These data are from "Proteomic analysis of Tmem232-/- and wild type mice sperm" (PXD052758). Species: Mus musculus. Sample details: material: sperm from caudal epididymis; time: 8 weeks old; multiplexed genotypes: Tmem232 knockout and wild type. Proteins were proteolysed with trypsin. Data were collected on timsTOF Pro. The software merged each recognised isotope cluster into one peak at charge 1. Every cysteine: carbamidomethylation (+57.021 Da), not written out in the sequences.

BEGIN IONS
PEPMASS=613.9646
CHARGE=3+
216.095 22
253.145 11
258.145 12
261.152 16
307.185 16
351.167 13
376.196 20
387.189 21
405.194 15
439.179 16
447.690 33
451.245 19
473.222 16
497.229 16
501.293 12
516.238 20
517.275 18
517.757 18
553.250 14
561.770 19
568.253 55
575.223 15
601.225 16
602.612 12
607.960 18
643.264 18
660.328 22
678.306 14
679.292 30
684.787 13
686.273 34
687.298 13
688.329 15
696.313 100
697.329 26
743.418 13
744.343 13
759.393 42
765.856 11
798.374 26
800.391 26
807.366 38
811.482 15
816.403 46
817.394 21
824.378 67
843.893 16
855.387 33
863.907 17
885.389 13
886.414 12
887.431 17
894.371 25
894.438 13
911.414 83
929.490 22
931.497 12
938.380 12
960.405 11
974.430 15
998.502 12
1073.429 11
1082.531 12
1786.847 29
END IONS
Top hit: LQKEMEGLSQQYEEK
Match confidence: 99%
Other candidates: none found
Molecular formula: C78H126N20O29S | Theoretical neutral mass: 1838.8720 Da | Share of listed intensity explained: 47% | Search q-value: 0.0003 | From protein: Myosin-11 (Myh11, O08638) | Neutral mass: 1838.872 Da | Order not shown by the fragments: Q2-G7, E13-K15
Interpreted peaks: y2-18 at 258.145, y3-18 at 387.189, y3 at 405.194, y7-17^2 at 447.690, y4 at 568.253, precursor-18^3 at 607.960, y5-18 at 678.306, y5-17 at 679.292, y5 at 696.313, b7-18 at 798.374, y6-17 at 807.366, b7 at 816.403, y6 at 824.378, y14-17^2 at 855.387, y14^2 at 863.907, y7-17 at 894.371, y7 at 911.414, b8 at 929.490, b9-18 at 998.502